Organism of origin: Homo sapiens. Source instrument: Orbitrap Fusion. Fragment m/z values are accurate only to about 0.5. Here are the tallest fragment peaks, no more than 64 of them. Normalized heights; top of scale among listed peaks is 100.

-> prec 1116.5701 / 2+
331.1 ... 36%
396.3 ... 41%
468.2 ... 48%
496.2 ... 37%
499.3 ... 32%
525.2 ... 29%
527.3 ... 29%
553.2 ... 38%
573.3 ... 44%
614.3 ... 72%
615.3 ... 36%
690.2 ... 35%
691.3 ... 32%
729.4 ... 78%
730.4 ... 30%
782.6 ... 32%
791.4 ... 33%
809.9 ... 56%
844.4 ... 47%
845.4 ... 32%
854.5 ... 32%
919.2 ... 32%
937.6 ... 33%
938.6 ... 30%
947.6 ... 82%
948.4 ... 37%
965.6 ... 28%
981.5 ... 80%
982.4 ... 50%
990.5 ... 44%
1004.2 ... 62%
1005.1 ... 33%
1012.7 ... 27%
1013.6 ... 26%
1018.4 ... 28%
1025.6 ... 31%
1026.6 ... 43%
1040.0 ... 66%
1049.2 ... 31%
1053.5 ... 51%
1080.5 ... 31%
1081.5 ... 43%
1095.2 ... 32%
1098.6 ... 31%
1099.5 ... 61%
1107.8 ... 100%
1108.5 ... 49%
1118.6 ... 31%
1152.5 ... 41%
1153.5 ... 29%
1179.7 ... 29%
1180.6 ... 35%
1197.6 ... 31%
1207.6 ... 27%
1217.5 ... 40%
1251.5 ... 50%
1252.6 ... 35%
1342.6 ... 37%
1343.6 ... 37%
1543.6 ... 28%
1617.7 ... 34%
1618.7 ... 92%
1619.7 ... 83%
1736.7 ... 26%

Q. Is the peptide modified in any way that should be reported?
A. Yes. Modification list: a heavy SILAC label on K21.

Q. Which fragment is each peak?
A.
m/z 396.3: y4
m/z 525.2: y5 +E
m/z 729.4: y7 +GF
m/z 844.4: y8 +D
m/z 981.5: y9 +H
m/z 1080.5: y10 +V
m/z 1179.7: y11 +V
m/z 1342.6: y12 +Y
m/z 1736.7: y16
m/z 937.6: y17++ +H
m/z 496.2: b5
m/z 553.2: b6 +G
m/z 690.2: b7 +H
m/z 791.4: b8 +T
m/z 1053.5: b10 +VY
m/z 527.3: b10++
m/z 1152.5: b11 +V
m/z 1251.5: b12 +V
m/z 947.6: b18++
m/z 468.2: a5
m/z 1107.8: precursor-H2O++
m/z 730.4: y7 isotope
m/z 845.4: y8 isotope
m/z 982.4: y9 isotope
m/z 1153.5: b11 isotope
m/z 1252.6: b12 isotope
m/z 1343.6: y12 isotope

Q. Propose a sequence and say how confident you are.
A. TGISHGHTVYVVHDGFEGLAK[Label:13C(6)15N(2)] (prob. 0.99)

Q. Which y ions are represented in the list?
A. y4, y5, y7, y8, y9, y10, y11, y12, y16 and y17.

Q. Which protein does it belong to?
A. ATP-dependent 6-phosphofructokinase, liver type (PFKL, P17858), residues 424 to 444.

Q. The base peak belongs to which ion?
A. The signal at m/z 1107.8 corresponds to precursor-H2O++, namely the whole peptide after loss of water.